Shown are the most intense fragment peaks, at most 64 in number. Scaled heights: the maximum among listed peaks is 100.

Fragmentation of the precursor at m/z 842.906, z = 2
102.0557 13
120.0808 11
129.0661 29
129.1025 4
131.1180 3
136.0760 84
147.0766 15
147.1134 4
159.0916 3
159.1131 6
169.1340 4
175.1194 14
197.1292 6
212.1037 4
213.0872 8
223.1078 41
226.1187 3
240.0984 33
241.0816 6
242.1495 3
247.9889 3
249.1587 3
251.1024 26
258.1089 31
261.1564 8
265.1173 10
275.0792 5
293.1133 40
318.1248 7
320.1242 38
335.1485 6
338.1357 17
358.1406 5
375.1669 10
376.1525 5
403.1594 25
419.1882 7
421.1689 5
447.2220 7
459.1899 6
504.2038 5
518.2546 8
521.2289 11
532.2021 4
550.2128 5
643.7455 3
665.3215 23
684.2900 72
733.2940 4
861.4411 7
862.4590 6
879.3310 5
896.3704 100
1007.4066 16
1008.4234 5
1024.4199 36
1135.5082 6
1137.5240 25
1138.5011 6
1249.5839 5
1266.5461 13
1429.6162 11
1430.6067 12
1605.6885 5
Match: SYSVIC(cam)NPVFAGENK [99%]
Bonds covered: 9 of 14
Stretches of unproven order: S1-Y2, V4-I5, C6-N7, P8-V9, G12-E13
Peaks accounted for:
m/z 136.08: Imm-Y
m/z 223.11: a2
m/z 320.12: b3-H2O
m/z 251.10: b2
m/z 665.32: y6
m/z 338.14: b3
m/z 102.06: Imm-E
m/z 120.08: Imm-F
m/z 261.16: y2
m/z 518.25: y5
m/z 861.44: y8
m/z 419.19: b4-H2O
m/z 447.22: y4
m/z 1135.51: y10
m/z 129.10: y1-H2O
m/z 147.11: y1
Another precursor seems to contribute: EQYEIQPDYWC(cam)R/2 at m/z 843.87, with y1 175.12, b2 258.11, y2 335.15, b3 421.17, y3 521.23, b4 550.21, y4 684.29, y6 896.37, y10 1429.62

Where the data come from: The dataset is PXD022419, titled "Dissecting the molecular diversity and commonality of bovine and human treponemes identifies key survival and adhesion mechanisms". Conditions of this sample: organism: Treponema pedis; material: cell pellet. Peptides were produced with trypsin as the protease. The peptides were measured on Q Exactive.